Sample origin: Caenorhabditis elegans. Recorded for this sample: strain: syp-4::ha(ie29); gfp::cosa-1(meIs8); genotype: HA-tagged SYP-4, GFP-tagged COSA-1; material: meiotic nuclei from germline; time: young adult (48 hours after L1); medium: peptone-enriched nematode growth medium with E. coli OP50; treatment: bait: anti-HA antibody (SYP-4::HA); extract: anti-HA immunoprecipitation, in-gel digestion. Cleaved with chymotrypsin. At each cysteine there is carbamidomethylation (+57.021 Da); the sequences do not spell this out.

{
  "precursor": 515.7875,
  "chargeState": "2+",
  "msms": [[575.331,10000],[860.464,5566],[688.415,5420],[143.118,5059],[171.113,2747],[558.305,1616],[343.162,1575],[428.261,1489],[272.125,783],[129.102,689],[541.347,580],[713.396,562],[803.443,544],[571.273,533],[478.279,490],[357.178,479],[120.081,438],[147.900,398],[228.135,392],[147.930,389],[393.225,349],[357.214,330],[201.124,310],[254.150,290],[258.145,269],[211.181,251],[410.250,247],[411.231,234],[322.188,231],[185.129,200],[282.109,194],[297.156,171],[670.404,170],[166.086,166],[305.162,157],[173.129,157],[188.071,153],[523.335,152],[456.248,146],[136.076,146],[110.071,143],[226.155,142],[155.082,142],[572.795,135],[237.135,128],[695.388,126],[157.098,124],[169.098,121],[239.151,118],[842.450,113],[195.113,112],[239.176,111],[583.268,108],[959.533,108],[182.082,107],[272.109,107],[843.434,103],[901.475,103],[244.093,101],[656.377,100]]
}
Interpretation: AVGDIPGVRF
Chance of being right: 99%
Modifications: none; Chemical formula: C47H75N13O13; Calculated monoisotopic mass: 1029.5607 Da; Error: -0.3 ppm; Bonds covered: 8 of 9; Species: Caenorhabditis elegans; Neutral mass: 1029.560 Da; Termini: one end was not made by the enzyme; Order taken from the database: G7-V8
Fragment annotation: 120.081 [immonium F] | 129.102 [int VG-CO] | 143.118 [a2] | 155.082 [int PG] | 157.098 [int VG] | 166.086 [y1] | 171.113 [b2] | 228.135 [b3] | 254.150 [int PGV] | 272.125 [int VGD] | 305.162 [y2-NH3] | 322.188 [y2] | 343.162 [b4] | 410.250 [int PGVR] | 456.248 [b5] | 478.279 [y4] | 558.305 [y5-NH3] | 575.331 [y5] | 688.415 [y6] | 803.443 [y7] | 842.450 [y8-H2O] | 843.434 [y8-NH3] | 860.464 [y8] | 959.533 [y9]